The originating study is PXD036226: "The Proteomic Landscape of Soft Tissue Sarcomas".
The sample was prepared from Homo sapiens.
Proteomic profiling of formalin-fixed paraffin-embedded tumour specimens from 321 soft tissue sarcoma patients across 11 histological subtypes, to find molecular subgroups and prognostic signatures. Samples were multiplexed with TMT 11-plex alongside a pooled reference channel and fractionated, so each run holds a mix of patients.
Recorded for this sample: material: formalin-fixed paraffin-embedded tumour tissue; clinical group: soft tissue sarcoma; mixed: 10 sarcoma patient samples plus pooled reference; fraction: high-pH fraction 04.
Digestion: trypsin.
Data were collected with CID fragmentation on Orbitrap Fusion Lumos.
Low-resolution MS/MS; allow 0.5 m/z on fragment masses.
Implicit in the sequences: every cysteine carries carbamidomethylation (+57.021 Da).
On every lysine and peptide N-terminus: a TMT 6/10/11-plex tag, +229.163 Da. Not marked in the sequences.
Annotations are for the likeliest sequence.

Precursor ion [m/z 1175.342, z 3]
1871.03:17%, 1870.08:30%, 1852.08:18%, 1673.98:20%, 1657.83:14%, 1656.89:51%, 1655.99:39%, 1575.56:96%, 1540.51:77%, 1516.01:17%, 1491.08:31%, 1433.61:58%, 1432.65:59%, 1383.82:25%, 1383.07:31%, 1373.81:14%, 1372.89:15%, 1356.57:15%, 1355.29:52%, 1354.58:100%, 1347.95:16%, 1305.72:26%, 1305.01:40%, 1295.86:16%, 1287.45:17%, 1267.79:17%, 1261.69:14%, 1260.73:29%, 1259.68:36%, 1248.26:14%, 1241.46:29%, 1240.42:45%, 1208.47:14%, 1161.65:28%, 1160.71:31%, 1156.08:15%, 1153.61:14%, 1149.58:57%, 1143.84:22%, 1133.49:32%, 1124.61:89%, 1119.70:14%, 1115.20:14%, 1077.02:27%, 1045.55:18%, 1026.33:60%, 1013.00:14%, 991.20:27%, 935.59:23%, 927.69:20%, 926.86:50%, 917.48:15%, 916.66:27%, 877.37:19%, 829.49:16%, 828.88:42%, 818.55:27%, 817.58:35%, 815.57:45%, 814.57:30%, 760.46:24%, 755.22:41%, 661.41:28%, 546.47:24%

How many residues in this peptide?
The peptide has 28 residues.

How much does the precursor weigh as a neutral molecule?
3523.004 Da. Working: subtract the proton mass 1.00728 from the m/z, then multiply by 3.

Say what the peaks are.
546.47 → y3
661.41 → y4
760.46 → y5
817.58 → y6
916.66 → y7
1045.55 → y8
1160.71 → y9
1259.68 → y10
1372.89 → y11
1355.29 → y25++
815.57 → b3
755.22 → b10++
1655.99 → b11
1852.08 → b13
926.86 → b13++
1026.33 → b16++
1077.02 → b17++
1133.49 → b18++
1240.42 → b20++
1305.01 → b21++
1354.58 → b22++
1383.07 → b23++
1432.65 → b24++
1295.86 → b21-H2O++
877.37 → b12++ or y16-H2O++
917.48 → y7 M+1
1161.65 → y9 M+1
1260.73 → y10 M+1
1373.81 → y11 M+1

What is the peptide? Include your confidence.
1. KLDSLTTSFGFPVGAATLVDEVGVDVAK (confident, 99%)

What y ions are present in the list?
y3, y4, y5, y6, y7, y8, y9, y10, y11 and y25.

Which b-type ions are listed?
b3, b10, b11, b13, b16, b17, b18, b20, b21, b22, b23 and b24.

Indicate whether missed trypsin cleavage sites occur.
Yes, 1: after K1.

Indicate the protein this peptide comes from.
Trifunctional enzyme subunit alpha, mitochondrial (HADHA, P40939), residues 570 to 597.